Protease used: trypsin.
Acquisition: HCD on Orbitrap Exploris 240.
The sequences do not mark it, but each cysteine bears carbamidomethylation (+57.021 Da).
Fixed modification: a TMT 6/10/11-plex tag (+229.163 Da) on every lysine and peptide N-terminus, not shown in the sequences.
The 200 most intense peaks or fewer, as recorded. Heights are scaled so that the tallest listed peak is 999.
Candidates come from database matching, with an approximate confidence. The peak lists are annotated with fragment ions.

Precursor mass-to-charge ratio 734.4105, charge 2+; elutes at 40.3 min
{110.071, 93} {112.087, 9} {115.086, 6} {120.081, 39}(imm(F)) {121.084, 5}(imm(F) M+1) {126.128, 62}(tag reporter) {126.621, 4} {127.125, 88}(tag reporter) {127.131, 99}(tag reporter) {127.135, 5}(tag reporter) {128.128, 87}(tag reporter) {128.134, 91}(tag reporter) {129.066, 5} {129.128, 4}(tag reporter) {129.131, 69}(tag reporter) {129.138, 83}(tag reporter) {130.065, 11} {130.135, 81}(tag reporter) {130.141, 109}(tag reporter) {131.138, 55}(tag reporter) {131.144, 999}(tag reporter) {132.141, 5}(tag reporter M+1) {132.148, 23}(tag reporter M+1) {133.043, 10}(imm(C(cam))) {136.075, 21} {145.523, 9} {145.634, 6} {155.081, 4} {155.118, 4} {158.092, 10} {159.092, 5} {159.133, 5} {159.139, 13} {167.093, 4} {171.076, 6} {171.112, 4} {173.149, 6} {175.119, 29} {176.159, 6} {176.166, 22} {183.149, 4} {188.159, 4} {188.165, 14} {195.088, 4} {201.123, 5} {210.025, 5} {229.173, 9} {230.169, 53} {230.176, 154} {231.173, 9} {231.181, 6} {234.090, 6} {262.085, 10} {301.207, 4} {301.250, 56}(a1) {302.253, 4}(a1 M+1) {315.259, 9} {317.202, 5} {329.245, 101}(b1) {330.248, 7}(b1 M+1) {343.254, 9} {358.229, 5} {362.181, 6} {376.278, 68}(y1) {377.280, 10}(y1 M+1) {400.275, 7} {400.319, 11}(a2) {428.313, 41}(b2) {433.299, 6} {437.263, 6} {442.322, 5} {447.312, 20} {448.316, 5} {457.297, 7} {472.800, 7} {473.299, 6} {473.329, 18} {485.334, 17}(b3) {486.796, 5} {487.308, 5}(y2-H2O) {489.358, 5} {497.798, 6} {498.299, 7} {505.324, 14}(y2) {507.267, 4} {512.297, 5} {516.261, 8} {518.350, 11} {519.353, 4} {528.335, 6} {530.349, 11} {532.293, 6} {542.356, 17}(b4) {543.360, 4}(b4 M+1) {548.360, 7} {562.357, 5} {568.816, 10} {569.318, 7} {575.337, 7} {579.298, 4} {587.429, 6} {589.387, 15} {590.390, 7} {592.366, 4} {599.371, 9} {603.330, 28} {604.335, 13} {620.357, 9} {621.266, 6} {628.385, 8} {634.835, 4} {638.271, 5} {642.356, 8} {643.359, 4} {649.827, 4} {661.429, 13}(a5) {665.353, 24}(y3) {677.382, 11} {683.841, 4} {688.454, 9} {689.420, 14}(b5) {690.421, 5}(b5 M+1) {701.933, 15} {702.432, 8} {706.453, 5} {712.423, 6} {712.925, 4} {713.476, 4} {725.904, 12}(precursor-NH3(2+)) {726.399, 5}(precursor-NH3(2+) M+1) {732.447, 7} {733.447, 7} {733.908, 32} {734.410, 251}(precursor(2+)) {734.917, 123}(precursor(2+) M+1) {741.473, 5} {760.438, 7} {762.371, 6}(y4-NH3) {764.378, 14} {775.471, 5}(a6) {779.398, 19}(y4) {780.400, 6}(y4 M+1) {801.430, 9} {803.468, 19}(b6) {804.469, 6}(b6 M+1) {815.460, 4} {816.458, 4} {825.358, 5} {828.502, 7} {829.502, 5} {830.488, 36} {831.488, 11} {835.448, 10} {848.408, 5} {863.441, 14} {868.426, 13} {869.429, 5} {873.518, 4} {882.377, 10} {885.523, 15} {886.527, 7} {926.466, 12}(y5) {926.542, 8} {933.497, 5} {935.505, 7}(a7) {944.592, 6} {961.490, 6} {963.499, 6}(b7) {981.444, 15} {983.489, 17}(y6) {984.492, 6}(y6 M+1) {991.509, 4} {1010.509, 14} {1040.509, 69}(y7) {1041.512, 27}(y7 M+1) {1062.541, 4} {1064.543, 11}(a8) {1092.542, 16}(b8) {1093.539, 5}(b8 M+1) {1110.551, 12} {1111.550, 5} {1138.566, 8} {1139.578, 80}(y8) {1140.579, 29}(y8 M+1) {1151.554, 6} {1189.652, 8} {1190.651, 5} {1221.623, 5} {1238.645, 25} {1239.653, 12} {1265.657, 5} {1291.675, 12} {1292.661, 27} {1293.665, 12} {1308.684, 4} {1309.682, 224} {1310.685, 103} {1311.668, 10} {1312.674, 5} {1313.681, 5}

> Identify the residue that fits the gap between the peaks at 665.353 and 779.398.
Gap 114.045: asparagine (N), residue mass 114.043.

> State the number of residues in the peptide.
9 residues in total.

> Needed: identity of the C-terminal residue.
The residue is lysine (K).

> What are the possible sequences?
VVGGFNCEK (prob. 90%)